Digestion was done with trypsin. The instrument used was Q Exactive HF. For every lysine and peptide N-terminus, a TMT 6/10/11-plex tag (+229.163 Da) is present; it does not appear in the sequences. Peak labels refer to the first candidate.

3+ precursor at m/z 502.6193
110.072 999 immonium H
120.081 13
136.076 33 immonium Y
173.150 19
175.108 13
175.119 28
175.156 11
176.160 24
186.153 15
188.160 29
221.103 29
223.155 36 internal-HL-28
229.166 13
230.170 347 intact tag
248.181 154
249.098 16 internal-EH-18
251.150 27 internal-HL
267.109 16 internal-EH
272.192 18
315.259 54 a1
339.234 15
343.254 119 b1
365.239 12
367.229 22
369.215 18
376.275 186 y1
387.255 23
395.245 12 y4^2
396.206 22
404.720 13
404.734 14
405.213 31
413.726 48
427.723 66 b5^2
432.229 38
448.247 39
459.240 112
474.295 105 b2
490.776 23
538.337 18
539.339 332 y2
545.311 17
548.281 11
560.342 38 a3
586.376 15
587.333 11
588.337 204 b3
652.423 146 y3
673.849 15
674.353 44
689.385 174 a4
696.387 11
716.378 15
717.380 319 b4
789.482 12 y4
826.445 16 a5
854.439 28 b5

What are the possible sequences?
IMNEHLYK, 99%

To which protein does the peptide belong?
Nebulin (NEB, F6U1P4), residues 1983 to 1990.

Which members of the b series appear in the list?
b1, b2, b3, b4 and b5.

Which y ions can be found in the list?
y1, y2, y3 and y4.